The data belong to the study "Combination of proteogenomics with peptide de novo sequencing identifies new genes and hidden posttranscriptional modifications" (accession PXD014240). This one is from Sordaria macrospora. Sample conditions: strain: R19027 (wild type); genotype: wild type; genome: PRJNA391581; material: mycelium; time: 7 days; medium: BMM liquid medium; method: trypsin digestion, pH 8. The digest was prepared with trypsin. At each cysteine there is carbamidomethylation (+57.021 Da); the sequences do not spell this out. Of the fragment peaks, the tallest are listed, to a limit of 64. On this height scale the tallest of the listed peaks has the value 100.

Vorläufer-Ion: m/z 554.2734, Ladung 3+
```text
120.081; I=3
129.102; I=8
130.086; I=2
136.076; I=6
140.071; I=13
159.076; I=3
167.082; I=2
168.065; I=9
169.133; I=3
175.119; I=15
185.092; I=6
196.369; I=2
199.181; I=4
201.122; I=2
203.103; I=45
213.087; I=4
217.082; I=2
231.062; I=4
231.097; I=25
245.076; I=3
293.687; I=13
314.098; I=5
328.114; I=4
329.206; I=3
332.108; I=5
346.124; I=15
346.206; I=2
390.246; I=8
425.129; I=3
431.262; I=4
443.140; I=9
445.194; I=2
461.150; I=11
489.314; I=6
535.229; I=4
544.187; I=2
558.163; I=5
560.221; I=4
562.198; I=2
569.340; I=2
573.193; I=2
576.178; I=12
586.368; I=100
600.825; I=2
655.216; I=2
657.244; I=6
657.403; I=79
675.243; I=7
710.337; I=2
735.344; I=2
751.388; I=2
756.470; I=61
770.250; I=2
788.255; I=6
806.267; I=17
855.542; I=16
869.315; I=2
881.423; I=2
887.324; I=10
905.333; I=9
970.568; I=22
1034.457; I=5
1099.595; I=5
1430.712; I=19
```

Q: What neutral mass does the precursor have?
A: By the relation M = (m/z − 1.00728) × 3, M is 1659.798 Da.

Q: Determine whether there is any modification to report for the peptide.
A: No, nothing to report.

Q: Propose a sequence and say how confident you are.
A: TEDDTEDVVAPVSKR
P(correct): 0.99

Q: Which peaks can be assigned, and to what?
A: 175.119 [y1] | 203.103 [a2] | 213.087 [b2-H2O] | 217.082 [int(DT)] | 231.062 [int(DD)] | 231.097 [b2] | 245.076 [int(ED)] | 293.687 [y5 2+] | 314.098 [int(DDT-H2O)] | 328.114 [b3-H2O] | 329.206 [y6 2+] | 332.108 [int(DDT)] | 346.124 [b3] | 390.246 [y3] | 443.140 [b4-H2O] | 445.194 [int(TEDV)] | 461.150 [b4] | 489.314 [y4] | 544.187 [b5-H2O] | 562.198 [b5] | 569.340 [y5-NH3] | 586.368 [y5] | 600.825 [y11 2+] | 657.403 [y6] | 756.470 [y7] | 788.255 [b7-H2O] | 806.267 [b7] | 855.542 [y8] | 887.324 [b8-H2O] | 905.333 [b8] | 970.568 [y9] | 1430.712 [y13]

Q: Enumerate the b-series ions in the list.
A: b2, b3, b4, b5, b7 and b8.

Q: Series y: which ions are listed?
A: y1, y3, y4, y5, y6, y7, y8, y9, y11 and y13.